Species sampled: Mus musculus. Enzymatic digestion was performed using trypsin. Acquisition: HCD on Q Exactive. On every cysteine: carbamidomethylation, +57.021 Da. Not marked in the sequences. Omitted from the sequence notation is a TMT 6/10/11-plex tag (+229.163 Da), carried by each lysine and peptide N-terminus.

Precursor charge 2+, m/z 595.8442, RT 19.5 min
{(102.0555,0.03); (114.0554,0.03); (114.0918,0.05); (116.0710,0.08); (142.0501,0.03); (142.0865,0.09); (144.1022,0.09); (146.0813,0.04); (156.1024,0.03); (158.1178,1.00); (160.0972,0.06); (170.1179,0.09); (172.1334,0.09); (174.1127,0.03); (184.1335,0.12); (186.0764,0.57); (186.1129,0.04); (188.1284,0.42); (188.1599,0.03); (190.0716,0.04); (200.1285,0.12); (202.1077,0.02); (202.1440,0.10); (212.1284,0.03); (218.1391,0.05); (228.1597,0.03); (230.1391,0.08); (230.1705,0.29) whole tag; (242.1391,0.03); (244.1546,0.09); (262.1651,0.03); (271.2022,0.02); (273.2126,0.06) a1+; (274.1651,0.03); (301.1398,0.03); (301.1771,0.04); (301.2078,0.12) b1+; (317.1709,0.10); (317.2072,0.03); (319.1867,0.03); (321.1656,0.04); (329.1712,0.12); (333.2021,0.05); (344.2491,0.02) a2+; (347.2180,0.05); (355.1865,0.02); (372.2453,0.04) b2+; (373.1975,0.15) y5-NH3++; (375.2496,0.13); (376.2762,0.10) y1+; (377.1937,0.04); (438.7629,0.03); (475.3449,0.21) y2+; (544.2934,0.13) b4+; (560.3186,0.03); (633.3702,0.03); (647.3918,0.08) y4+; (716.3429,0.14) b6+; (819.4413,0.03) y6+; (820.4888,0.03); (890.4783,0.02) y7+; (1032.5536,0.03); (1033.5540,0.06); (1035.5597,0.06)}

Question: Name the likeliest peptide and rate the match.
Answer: AAGDGDVK
How sure: 0.95

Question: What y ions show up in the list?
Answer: y1, y2, y4, y6 and y7.

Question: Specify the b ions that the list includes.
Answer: b1, b2, b4 and b6.

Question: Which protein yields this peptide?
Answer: Membrane-associated progesterone receptor component 2 (Pgrmc2, Q80UU9), residues 2 to 9.

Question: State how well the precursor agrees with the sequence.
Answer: From the calculated m/z, 595.8427, an error of +2.5 ppm follows.